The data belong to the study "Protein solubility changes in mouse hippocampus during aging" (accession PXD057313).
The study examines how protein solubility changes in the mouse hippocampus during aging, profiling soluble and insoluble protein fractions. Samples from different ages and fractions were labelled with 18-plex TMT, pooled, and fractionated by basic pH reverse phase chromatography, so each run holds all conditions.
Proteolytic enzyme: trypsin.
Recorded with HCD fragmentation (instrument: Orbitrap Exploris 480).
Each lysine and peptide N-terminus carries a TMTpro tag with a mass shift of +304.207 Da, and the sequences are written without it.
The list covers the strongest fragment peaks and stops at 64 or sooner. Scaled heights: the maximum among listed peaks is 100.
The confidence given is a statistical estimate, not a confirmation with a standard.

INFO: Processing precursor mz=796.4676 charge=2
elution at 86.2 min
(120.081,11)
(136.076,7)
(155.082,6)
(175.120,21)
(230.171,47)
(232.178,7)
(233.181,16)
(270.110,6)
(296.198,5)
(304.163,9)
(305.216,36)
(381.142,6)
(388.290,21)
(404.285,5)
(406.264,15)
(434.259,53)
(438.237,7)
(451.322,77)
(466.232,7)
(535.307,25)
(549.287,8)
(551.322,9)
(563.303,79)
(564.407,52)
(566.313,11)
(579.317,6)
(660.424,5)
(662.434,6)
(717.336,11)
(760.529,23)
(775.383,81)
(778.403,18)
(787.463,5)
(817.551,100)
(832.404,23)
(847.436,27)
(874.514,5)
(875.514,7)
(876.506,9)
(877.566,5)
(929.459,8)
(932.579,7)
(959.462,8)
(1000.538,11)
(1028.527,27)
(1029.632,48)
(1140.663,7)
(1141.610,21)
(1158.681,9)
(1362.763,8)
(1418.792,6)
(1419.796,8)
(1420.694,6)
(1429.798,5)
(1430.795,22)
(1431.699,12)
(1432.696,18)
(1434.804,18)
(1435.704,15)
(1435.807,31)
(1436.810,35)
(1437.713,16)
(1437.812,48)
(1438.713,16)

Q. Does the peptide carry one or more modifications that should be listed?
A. No modifications to list.

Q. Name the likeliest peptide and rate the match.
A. EEPDGPVLK
Confidence in the match: 0.99
Also possible: n/a

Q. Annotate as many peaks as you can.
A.
y1 451.322
y2 564.407
y4 760.529
y5 817.551
y6 932.579
y7 1029.632
y8 1158.681
b1 434.259
b2 563.303
b4 775.383
b5 832.404
b6 929.459
b7 1028.527
b8 1141.610
y8-H2O 1140.663
a1 406.264
a2 535.307
a7 1000.538
parent-H2O++ 787.463
internal-GP 155.082
internal-PDG 270.110
internal-PDGPV 466.232
internal-PDGPVL 579.317
whole tag 305.216

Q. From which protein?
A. Zinc finger MIZ domain-containing protein 2 (Zmiz2, Q8CIE2), residues 693 to 701.